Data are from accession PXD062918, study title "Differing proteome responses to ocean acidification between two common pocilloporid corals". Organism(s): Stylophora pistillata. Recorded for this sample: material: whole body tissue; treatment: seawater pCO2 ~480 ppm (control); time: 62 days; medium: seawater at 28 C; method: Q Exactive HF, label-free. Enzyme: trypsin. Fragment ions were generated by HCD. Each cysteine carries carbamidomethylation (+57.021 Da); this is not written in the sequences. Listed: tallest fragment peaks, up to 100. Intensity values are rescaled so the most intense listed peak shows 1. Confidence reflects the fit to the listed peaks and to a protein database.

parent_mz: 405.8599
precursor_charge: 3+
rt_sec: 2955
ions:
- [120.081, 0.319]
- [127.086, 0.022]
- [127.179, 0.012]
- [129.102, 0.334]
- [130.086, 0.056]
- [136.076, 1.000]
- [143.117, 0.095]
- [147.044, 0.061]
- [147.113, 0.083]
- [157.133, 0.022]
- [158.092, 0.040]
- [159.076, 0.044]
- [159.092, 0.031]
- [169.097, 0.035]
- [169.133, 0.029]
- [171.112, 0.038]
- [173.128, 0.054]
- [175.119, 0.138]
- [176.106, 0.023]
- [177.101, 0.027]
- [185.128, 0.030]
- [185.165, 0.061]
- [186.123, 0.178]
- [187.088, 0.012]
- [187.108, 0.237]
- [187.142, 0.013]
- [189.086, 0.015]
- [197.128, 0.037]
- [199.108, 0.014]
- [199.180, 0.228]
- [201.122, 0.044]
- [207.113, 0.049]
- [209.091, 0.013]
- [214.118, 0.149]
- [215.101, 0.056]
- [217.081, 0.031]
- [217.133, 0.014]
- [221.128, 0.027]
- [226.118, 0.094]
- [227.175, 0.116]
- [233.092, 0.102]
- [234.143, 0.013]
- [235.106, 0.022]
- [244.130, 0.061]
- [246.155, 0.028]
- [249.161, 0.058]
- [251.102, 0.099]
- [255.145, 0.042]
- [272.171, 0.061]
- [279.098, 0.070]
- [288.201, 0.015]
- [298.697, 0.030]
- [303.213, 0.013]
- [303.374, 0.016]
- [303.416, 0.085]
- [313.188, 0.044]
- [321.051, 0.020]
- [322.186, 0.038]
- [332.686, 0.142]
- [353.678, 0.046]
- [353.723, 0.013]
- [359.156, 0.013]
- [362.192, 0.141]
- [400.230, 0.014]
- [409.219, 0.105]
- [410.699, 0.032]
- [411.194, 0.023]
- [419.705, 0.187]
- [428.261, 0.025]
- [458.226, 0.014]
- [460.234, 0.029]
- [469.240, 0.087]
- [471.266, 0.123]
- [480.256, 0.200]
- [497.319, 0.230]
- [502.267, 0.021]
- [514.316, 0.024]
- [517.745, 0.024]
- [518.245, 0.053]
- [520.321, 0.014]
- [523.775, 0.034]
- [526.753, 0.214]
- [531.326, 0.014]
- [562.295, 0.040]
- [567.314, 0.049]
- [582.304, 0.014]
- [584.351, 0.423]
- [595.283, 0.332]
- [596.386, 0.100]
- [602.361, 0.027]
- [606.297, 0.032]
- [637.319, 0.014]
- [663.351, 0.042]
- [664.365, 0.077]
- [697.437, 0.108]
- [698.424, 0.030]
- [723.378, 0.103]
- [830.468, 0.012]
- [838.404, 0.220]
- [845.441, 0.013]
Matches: {"YDVDKDASFR": 0.99}
Modified residues: none
Calculated monoisotopic mass: 1214.5568 Da
Share of listed intensity explained: 49%
From protein: Voltage-dependent anion-selective channel protein 2 (VDAC2, A0A2B4RHR9)
Protein positions: 242-251
Measured neutral mass: 1214.558 Da
Stretches of unproven order: none
Peak identities:
136.076: imm(Y)
595.283: y5
120.081: imm(F)
187.108: internal DV-CO
838.404: y7
526.753: y9(2+)
480.256: y4
419.705: y7(2+)
362.192: y6(2+)
175.119: y1
409.219: y3
723.378: y6
251.102: a2
469.240: y8(2+)
279.098: b2
244.130: internal DK
215.101: internal DV
518.245: y9-NH3(2+)
207.113: internal SF-CO
353.678: y6-NH3(2+)
159.076: internal AS
158.092: y1-NH3
322.186: y2
410.699: y7-H2O(2+)
460.234: y8-H2O(2+)
517.745: y9-H2O(2+)
411.194: y7-NH3(2+)
235.106: internal SF
458.226: internal DVDK
359.156: internal DKD